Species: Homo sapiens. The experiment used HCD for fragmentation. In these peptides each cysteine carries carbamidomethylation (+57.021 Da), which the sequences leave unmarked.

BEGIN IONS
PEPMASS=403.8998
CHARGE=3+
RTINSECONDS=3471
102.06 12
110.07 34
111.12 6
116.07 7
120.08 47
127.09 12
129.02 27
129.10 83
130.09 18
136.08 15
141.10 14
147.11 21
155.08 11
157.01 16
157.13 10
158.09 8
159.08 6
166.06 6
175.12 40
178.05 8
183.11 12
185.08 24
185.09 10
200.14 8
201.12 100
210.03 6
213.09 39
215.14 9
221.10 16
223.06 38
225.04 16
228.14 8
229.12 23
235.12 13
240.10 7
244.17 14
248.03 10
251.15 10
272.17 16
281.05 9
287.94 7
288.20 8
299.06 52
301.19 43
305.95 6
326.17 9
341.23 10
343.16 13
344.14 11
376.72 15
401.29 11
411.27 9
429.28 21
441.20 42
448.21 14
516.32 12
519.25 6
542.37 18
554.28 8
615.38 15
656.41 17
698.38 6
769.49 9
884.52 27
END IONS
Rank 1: PDIDLNLKGPK
Confidence in the match: 50%
Other contenders: PDLDLNLKGPK (50%)
Measured neutral mass: 1208.678 Da
Labelled peaks, assuming the first:
* 129.10 = y1-H2O
* 130.09 = y1-NH3
* 147.11 = y1
* 185.09 = a2
* 213.09 = b2
* 244.17 = y2
* 301.19 = y3
* 326.17 = b3
* 343.16 = DLN internal
* 344.14 = DID internal
* 411.27 = y4-H2O
* 429.28 = y4
* 441.20 = b4
* 542.37 = y5
* 554.28 = b5
* 656.41 = y6
* 769.49 = y7
* 884.52 = y8